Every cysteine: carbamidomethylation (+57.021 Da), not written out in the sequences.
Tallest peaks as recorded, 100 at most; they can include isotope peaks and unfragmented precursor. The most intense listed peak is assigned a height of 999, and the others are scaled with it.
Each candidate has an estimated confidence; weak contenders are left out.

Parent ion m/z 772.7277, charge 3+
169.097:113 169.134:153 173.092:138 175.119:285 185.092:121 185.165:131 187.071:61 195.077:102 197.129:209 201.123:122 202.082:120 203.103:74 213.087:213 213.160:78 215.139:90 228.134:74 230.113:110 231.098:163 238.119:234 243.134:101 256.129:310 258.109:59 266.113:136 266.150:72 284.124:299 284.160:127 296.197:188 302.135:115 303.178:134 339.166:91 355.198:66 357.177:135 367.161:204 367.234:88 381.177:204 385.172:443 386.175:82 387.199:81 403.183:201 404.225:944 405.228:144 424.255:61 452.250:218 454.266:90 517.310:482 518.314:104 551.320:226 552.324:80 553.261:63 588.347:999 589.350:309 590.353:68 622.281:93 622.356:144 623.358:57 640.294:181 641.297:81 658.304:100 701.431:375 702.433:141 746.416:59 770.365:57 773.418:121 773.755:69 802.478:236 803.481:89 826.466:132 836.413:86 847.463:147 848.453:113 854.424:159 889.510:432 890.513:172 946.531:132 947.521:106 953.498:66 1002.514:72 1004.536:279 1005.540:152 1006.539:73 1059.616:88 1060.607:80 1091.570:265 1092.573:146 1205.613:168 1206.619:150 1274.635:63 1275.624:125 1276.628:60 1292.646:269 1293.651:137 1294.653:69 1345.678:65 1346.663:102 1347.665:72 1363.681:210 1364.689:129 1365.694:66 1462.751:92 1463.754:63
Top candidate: ETATPASPVVASNSDSTIAITQR - very high
PTMs: none; Molecular formula: C96H162N28O38; Bonds covered: 18 of 22; Measured neutral mass: 2315.161 Da
What each peak is: 175.119 (y1), 303.178 (y2), 404.225 (y3), 517.310 (y4), 588.347 (y5), 701.431 (y6), 802.478 (y7), 889.510 (y8), 1004.536 (y9), 1091.570 (y10), 1205.613 (y11), 1292.646 (y12), 1363.681 (y13), 1462.751 (y14), 231.098 (b2), 302.135 (b3), 403.183 (b4), 658.304 (b7), 854.424 (b9), 953.498 (b10), 387.199 (y3-17), 1274.635 (y12-18), 1275.624 (y12-17), 1345.678 (y13-18), 1346.663 (y13-17), 213.087 (b2-18), 284.124 (b3-18), 385.172 (b4-18), 553.261 (b6-18), 640.294 (b7-18), 836.413 (b9-18), 203.103 (a2), 169.097 (int. PA), 169.134 (int. PV-28), 173.092 (int. TA), 185.092 (int. SP), 197.129 (int. PV), 202.082 (int. SN), 215.139 (int. TI), 230.113 (int. TQ), 238.119 (int. PAS-18), 256.129 (int. PAS), 266.150 (int. SPV-18), 284.160 (int. SPV), 296.197 (int. PVV), 355.198 (int. ASPV), 357.177 (int. TPAS), 367.234 (int. PVVA), 452.250 (int. PASPV), 454.266 (int. PVVAS), 551.320 (int. PASPVV), 386.175 (b4-18 isotope), 405.228 (y3 isotope), 518.314 (y4 isotope), 552.324 (int. PASPVV isotope), 589.350 (y5 isotope), 590.353 (y5 2nd isotope), 641.297 (b7-18 isotope), 702.433 (y6 isotope), 803.481 (y7 isotope), 890.513 (y8 isotope), 1005.540 (y9 isotope), 1006.539 (y9 2nd isotope), 1092.573 (y10 isotope), 1206.619 (y11 isotope), 1276.628 (y12-17 isotope), 1293.651 (y12 isotope), 1294.653 (y12 2nd isotope), 1347.665 (y13-17 isotope), 1364.689 (y13 isotope), 1365.694 (y13 2nd isotope), 1463.754 (y14 isotope)

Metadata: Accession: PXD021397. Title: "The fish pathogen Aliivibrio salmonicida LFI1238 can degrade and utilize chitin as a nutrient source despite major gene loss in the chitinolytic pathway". Biological source: Aliivibrio salmonicida LFI1238. Conditions of this sample: strain: LFI1238; medium: minimal medium with 1% beta-chitin as sole carbon source; time: mid-exponential phase. Proteolytic enzyme: trypsin. Instrument and fragmentation method: Q Exactive, HCD.